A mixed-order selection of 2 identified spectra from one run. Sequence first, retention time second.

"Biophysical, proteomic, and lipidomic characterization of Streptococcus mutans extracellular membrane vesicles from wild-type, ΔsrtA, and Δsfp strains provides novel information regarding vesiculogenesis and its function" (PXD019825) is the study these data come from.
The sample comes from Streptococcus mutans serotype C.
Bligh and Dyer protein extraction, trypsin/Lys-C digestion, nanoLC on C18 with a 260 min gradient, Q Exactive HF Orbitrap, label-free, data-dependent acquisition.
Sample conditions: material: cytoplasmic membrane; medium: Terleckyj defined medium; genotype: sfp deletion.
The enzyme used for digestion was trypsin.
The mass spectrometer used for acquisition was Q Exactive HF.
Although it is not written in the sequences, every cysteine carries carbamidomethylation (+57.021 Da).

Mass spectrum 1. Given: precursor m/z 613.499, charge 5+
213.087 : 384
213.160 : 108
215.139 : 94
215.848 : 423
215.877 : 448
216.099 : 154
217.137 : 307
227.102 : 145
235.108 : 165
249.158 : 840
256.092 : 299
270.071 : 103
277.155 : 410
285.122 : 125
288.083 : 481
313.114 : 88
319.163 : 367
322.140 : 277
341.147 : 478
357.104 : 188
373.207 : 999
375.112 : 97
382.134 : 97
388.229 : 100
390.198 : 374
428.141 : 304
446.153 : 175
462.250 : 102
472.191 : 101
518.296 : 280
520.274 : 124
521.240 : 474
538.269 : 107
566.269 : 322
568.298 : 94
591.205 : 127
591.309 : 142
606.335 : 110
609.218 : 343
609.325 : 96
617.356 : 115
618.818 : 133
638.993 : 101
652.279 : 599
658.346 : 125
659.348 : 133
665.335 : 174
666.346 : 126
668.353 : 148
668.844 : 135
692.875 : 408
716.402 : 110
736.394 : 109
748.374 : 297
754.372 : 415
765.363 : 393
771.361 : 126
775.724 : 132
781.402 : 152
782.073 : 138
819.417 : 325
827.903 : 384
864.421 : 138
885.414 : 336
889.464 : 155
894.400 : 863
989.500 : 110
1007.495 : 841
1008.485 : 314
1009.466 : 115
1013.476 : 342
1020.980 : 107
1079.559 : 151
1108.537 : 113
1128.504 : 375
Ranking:
1. DGDSAYLVTNNHVVKDAEKLEIMMAN(deam)GK (confidence 95%)
Ion assignments:
319.163  y3
390.198  y4
521.240  y5
652.279  y6
765.363  y7
894.400  y8
1007.495  y9
568.298  y10++
748.374  y20+++
781.402  y21+++
288.083  b3
375.112  b4
446.153  b5
609.218  b6
270.071  b3-H2O
357.104  b4-H2O
428.141  b5-H2O
591.205  b6-H2O
322.140  internal SAY
tR = 93.1 min

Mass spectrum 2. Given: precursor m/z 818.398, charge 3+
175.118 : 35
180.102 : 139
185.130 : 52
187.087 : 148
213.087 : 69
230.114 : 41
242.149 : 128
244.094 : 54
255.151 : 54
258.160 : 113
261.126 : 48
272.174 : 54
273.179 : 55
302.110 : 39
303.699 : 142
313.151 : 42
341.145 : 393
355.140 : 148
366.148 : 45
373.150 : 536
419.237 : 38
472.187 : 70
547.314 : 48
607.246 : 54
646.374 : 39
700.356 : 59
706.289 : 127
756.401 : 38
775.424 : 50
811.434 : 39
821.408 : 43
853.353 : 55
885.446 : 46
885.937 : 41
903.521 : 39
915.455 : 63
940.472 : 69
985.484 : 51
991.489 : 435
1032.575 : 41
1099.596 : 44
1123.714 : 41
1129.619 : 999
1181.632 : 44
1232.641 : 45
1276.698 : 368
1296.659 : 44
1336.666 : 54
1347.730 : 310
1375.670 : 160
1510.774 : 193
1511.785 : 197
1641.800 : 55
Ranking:
1. ADWVPDQMYAFPEKEVVTATR (confidence 99%)
Ion assignments:
175.118  y1
547.314  y5
775.424  y7
903.521  y8
1032.575  y9
1129.619  y10
1276.698  y11
1347.730  y12
1510.774  y13
1641.800  y14
821.408  y14++
885.446  y15++
991.489  y17++
373.150  b3
258.160  y2-H2O
355.140  b3-H2O
213.087  internal PD
244.094  internal DQ
302.110  internal DW
341.145  internal PDQ
366.148  internal MYA
472.187  internal PDQM
706.289  internal PDQMYA
1511.785  y13 iso1
tR = 92.2 min